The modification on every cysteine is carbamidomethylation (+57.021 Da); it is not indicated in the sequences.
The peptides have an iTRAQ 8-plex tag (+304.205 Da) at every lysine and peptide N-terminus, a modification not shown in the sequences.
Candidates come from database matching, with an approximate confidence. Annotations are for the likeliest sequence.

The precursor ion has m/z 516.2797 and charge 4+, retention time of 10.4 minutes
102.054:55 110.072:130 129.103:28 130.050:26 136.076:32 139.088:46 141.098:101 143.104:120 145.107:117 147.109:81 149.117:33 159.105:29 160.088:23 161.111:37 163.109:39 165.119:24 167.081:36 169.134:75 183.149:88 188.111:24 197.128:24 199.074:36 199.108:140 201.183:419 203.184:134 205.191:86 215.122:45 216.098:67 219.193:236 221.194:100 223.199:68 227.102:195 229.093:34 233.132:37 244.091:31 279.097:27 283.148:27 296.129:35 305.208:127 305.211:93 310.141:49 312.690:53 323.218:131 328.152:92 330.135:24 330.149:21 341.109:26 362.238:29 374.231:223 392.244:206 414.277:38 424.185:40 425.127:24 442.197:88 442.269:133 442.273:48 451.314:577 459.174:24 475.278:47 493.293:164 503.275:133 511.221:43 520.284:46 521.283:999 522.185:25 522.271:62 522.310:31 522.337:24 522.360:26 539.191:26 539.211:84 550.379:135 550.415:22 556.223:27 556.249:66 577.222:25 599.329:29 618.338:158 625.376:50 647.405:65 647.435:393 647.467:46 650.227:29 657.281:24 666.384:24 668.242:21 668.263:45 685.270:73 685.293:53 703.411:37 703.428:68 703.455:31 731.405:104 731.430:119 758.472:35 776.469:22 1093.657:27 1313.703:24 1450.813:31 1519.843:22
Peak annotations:
451.31: y1 +K
550.38: y2 +V
647.44: y3 +P
776.47: y4 +E
392.24: b1 +S
521.28: b2 +E
618.34: b3 +P
731.43: b4 +I
758.47: y4-H2O
1313.70: y9-H2O
503.28: b2-H2O
493.29: a2
703.43: a4
685.27: int. PETNNE
102.05: imm E
305.21: intact tag
Match: SEPIPETNNEPVK
How sure: 0.99
Next best: -
Formula: C76[13C]14H148N22[15N]2O30
Explained intensity: 39%
Cleavages seen: 8 of 12
Source protein: Protein disulfide-isomerase (Ahy_A07g033739, A0A445C9Y8)
Location: 369-381

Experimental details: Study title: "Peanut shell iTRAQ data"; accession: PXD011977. organism=Arachis hypogaea. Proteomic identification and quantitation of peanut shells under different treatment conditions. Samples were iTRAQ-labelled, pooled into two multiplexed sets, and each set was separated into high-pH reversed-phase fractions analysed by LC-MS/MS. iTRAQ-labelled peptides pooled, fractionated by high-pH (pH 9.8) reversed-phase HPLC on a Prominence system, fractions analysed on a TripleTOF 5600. Conditions of this sample: run type: fraction series; material: shell; extract: high-pH reversed-phase peptide fraction; itraq channels: mixed treatment conditions. The enzyme used for digestion was trypsin. Instrument of acquisition: TripleTOF 5600.